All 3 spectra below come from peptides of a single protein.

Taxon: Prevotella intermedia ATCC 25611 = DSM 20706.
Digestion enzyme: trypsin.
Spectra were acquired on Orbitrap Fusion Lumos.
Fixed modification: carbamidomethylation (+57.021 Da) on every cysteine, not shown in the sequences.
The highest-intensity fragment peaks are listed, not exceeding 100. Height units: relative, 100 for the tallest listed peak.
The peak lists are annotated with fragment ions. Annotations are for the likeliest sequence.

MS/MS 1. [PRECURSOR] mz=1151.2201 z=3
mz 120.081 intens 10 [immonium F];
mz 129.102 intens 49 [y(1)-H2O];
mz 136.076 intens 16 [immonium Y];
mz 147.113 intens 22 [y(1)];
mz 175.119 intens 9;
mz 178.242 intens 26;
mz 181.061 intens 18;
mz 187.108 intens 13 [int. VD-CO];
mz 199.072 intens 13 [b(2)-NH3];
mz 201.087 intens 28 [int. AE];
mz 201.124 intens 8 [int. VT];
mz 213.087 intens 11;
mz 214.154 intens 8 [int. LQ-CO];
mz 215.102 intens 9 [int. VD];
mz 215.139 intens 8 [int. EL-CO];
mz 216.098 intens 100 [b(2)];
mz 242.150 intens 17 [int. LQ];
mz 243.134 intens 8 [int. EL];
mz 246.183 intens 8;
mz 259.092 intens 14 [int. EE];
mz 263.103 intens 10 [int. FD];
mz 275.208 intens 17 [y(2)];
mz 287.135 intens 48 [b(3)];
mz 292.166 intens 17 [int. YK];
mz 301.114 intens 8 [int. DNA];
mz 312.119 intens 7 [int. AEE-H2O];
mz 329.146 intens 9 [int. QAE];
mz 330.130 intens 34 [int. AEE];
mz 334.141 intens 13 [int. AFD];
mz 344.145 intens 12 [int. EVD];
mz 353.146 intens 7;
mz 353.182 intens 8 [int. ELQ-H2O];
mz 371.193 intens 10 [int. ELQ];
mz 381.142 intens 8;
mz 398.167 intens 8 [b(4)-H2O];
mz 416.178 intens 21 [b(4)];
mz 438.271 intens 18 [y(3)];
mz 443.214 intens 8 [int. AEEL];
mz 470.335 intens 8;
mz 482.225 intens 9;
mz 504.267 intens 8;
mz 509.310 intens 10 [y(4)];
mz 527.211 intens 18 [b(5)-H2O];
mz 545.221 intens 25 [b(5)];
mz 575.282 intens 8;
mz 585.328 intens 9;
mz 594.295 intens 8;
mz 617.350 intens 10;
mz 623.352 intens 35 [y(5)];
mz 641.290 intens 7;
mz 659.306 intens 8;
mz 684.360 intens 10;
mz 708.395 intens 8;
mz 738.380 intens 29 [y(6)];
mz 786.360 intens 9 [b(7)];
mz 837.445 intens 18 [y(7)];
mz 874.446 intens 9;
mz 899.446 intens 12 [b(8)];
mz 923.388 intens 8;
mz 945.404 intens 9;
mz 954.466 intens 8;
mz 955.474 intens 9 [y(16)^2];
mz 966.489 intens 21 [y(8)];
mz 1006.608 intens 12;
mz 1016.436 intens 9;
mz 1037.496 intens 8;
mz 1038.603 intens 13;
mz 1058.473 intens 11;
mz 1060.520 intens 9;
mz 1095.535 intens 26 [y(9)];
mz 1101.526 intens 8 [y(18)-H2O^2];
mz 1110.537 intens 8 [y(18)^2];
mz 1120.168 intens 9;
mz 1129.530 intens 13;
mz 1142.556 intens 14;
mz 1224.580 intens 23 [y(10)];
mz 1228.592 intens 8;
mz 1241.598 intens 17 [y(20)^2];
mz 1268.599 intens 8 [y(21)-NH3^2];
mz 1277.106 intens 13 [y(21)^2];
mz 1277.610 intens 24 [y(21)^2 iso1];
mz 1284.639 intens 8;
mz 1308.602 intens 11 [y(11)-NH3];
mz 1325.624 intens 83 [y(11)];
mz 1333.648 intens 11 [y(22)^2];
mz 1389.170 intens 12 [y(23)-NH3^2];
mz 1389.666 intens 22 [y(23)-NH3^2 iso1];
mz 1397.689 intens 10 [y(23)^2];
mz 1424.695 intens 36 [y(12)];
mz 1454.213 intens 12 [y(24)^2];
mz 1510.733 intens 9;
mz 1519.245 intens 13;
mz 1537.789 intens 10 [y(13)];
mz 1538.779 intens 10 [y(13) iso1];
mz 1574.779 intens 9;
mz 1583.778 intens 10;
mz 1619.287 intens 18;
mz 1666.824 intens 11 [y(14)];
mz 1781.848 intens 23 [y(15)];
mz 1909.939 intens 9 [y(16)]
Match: SQAEELQLAFDFYKDELVTEEEVDNAYKK, confident

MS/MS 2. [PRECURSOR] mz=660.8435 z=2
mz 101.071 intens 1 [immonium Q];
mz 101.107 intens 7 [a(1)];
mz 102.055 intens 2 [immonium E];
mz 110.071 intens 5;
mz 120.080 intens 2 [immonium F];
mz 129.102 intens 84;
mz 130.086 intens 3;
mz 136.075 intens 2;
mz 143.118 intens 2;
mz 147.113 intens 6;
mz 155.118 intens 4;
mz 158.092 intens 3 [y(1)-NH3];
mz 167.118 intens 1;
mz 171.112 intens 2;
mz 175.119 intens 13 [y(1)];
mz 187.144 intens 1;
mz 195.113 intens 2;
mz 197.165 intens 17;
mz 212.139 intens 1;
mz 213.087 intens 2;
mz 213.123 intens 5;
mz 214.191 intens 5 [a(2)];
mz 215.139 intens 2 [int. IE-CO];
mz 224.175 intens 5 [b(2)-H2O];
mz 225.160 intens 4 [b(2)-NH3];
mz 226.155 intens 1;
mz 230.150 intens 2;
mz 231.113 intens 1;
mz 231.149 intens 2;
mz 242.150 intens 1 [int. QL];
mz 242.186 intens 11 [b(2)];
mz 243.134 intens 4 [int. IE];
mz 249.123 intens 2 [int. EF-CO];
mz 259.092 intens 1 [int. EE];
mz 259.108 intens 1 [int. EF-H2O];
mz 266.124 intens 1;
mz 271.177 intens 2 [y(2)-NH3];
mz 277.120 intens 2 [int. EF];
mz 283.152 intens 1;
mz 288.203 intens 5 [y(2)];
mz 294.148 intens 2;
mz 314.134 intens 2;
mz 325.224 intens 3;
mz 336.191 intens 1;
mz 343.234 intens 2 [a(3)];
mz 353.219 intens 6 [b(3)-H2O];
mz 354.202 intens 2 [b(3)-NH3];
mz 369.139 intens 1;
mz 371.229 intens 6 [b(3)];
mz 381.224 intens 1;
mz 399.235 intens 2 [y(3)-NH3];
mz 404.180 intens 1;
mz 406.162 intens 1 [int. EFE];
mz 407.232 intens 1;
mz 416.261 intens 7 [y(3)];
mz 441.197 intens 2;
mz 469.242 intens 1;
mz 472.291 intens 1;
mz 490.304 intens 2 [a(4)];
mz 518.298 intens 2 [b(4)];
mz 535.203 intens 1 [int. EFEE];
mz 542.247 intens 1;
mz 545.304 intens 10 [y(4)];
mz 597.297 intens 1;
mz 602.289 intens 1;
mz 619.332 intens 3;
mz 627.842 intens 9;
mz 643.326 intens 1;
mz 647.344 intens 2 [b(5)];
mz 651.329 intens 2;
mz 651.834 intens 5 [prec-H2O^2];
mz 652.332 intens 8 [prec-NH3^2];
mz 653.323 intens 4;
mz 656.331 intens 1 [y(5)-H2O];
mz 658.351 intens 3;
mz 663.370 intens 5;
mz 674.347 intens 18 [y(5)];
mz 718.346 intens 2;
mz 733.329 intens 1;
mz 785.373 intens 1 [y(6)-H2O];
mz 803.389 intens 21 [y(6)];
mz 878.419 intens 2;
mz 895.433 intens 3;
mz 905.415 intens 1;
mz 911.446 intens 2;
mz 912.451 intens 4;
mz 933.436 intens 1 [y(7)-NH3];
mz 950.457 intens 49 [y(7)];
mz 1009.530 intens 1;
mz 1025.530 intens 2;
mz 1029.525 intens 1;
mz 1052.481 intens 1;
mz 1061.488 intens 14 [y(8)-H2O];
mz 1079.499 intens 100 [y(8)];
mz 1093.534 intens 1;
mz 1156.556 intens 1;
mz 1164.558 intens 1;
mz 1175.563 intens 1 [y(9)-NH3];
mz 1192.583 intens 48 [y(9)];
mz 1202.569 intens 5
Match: KIEFEEEQLR, confident

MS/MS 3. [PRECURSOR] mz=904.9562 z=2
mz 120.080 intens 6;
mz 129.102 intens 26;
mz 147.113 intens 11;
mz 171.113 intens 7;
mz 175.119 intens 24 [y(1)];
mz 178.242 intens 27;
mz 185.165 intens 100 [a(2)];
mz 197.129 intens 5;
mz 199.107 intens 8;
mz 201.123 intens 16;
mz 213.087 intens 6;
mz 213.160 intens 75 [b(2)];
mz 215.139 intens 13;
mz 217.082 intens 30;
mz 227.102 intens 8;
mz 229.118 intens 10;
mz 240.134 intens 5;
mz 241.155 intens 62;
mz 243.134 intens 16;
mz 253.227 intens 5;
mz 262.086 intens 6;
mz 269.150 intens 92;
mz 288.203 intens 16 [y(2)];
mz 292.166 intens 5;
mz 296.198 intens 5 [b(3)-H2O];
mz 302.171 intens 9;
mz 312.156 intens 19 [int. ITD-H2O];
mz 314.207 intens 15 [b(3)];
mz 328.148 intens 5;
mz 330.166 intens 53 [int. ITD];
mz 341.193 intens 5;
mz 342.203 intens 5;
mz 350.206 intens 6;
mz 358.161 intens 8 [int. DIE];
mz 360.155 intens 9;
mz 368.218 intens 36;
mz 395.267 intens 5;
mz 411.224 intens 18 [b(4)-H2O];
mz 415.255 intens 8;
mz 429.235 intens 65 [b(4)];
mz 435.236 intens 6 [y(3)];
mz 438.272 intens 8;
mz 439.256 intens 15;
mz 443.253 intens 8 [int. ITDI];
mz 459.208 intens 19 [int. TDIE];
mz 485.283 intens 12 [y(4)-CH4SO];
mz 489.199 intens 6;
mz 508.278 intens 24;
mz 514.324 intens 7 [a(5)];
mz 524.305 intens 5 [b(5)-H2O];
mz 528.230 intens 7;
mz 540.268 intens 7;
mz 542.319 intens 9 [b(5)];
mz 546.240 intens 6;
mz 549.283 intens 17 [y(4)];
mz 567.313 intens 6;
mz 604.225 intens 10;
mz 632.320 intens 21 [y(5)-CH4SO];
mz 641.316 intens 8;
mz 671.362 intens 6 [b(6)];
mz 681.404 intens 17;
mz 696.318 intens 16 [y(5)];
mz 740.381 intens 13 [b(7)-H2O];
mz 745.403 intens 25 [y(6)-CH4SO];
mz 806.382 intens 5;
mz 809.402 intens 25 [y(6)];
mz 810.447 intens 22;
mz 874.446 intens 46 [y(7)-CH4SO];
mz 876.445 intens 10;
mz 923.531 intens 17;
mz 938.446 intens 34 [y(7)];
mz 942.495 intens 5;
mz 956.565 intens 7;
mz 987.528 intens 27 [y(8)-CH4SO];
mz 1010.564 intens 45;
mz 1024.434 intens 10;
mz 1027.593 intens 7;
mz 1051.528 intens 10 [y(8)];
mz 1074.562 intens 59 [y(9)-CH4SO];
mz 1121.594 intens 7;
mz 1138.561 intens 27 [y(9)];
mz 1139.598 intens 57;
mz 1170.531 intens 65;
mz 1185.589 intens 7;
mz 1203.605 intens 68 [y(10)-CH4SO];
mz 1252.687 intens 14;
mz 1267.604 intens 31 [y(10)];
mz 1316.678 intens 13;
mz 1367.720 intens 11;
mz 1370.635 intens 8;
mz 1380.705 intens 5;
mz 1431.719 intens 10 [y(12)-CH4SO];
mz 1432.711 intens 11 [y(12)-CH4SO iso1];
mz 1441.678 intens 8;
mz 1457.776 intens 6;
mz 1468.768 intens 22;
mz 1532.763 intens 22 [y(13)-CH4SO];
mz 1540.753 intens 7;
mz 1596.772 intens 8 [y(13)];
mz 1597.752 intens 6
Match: VITDIESLELM[Oxidation]NM[Oxidation]LR, confident

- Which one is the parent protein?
  Peptide chain release factor 2 (prfB, A0A0S3UK89).

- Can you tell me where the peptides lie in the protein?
  KIEFEEEQLR (27-36), SQAEELQLAFDFYKDELVTEEEVDNAYKK (71-99), VITDIESLELMNMLR (100-114).

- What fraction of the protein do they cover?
  A total of 54 of 372 residues (15%).